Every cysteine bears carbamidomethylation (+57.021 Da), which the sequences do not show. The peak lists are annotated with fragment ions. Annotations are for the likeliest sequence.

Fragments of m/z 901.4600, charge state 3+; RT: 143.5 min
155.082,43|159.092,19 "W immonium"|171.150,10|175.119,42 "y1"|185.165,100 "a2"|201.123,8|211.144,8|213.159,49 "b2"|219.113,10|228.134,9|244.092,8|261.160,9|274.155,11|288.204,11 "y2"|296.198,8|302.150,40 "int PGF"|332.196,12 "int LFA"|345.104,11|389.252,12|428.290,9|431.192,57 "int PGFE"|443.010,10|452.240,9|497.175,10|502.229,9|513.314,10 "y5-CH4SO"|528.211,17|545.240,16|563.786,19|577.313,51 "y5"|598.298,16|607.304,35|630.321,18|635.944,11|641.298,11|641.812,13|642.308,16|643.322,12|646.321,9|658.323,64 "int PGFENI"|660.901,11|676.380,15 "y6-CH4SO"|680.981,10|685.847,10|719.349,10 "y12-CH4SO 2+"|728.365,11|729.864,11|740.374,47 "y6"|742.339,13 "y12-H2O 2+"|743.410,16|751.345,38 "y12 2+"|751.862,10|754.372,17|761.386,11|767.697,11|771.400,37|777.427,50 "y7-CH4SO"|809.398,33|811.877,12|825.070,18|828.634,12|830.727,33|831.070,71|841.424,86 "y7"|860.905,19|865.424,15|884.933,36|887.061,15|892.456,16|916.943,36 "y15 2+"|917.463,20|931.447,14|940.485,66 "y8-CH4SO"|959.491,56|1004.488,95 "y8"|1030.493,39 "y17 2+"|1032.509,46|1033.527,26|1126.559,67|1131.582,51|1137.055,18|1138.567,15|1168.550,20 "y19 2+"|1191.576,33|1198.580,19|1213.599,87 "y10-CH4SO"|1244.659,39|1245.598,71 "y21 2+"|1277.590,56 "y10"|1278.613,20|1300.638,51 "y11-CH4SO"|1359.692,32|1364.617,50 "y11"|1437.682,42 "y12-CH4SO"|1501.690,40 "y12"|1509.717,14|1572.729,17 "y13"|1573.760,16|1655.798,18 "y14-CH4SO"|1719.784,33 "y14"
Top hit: VLPGFENILFAHSSWYTYAAM(ox)LR 90%
Chemical formula: C128H184N30O33S
Theoretical neutral mass: 2701.3363 Da
Precursor error: +8.1 ppm
Bond coverage: 15 of 22
Protein match: Phospholipase B-like 1 (PLBD1, Q6P4A8)
Position in protein: 234-256
Measured neutral mass: 2701.358 Da

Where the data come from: Biological source: Homo sapiens. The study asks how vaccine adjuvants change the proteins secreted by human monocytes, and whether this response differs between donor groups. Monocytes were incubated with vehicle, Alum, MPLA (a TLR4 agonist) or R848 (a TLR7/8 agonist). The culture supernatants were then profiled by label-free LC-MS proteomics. Sample details: material: monocyte culture supernatant (secretome); method: SDS-PAGE in-gel digest, nanoLC-MS/MS Q Exactive HCD, label-free. Peptides were produced with trypsin as the protease. How were the ions fragmented? By HCD.